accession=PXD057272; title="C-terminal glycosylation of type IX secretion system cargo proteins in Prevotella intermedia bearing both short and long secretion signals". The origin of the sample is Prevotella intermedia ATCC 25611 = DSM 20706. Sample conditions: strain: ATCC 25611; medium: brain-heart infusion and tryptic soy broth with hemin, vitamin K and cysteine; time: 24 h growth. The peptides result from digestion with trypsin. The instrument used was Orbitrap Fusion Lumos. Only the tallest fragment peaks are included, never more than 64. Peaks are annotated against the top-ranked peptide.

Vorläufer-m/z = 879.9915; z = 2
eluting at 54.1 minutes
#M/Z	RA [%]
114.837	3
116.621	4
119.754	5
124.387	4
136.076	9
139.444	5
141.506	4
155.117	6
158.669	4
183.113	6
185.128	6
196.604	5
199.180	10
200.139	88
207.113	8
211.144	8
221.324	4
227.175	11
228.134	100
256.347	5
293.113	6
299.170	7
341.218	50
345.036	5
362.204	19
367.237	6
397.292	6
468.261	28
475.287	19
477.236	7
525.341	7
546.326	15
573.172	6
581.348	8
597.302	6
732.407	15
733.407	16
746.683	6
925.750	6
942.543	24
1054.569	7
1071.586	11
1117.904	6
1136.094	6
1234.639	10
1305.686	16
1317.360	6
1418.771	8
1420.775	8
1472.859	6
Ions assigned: 362.204 is y4, 475.287 is y5, 546.326 is y6, 732.407 is y7, 942.543 is y9, 1071.586 is y10, 1234.639 is y11, 1305.686 is y12, 1418.771 is y13, 228.134 is b2, 341.218 is b3, 525.341 is b5, 200.139 is a2, 185.128 is internal-LA, 199.180 is internal-II-CO, 211.144 is internal-PI, 227.175 is internal-II, 293.113 is internal-YE, 468.261 is internal-PIWA, 477.236 is internal-LAYE, 581.348 is internal-PIWAI, 136.076 is Imm-Y
Likeliest peptide: NIILAYEPIWAIGTGK
P(correct): 99%
Modifications: none
Elemental formula: C84H131N19O22
Theoretical neutral mass: 1757.9716 Da
Mass error: -1.8 ppm
Share of listed intensity explained: 74%
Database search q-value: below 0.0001
Organism: Prevotella intermedia
Neutral mass: 1757.968 Da
Stretches of unproven order: N1-I2, P8-I9, G13-K16